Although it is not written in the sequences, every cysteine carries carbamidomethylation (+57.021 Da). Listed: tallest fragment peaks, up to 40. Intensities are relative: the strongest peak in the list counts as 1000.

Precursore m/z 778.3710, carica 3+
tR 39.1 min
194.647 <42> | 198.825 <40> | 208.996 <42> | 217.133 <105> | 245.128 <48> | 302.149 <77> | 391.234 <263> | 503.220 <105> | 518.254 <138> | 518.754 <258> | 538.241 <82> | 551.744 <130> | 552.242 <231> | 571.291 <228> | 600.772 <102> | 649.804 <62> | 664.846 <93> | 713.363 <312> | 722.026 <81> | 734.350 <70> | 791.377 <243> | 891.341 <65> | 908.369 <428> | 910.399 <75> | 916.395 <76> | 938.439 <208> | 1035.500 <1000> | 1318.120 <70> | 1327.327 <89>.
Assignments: y5 571.291; y6 734.350; y7 791.377; y8 938.439; y9 1035.500; y9^2+ 518.254; y12^2+ 664.846; y13^2+ 713.363; b8 908.369; b9^2+ 503.220; b10^2+ 551.744; b12^2+ 649.804; b8-17 891.341; PF-28 internal 217.133; PF internal 245.128; PFG internal 302.149; PPPV internal 391.234
Ranked matches:
#1 GNGHQNHYPPPVPFGYPNQGR, probability 90%
Chemical formula: C105H145N33O29
Calculated mass: 2332.0886 Da
Error: +1.1 ppm
Source protein: Protein BTG3 (BTG3, Q14201)
Precursor neutral mass: 2332.091 Da

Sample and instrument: Sampled organism(s): Homo sapiens. The digestion used trypsin. Method used for fragmentation: HCD.